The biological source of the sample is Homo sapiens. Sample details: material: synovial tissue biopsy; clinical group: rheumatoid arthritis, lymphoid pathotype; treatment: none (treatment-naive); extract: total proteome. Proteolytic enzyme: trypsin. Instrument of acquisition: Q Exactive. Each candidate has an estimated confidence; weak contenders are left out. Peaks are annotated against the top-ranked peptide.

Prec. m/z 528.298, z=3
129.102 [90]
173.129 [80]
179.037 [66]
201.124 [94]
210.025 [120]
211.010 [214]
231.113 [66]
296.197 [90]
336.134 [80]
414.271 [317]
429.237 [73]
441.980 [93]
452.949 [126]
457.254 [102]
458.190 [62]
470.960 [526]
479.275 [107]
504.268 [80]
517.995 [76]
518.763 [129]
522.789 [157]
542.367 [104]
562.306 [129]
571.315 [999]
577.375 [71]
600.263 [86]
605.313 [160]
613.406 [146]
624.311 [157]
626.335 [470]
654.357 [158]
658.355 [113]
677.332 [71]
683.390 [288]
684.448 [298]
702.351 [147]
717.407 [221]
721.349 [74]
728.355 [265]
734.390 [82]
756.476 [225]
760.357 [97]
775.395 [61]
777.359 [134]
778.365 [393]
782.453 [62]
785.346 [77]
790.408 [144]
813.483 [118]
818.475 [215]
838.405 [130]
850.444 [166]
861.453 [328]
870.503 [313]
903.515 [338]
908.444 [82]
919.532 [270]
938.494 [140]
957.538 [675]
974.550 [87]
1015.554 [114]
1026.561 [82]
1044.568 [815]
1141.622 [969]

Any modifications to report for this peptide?
None.

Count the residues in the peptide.
Residues: 16.

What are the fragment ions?
129.102 = y1-H2O; 173.129 = a2; 201.124 = b2; 296.197 = b3-H2O; 414.271 = y4; 458.190 = int PSSGE; 479.275 = y10++; 522.789 = y11++; 542.367 = y5; 562.306 = y12-H2O++; 571.315 = y12++; 613.406 = y6; 626.335 = y13-H2O++; 684.448 = y7; 813.483 = y8; 870.503 = y9; 957.538 = y10; 1026.561 = y11-H2O; 1044.568 = y11; 1141.622 = y12

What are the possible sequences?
{"LSLQPSSGEAAKPLGK": "99%"}

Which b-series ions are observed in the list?
b2.

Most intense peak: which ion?
Peak at m/z 571.315, assigned y12++: the last 12 residues (PSSGEAAKPLGK), charge 2+.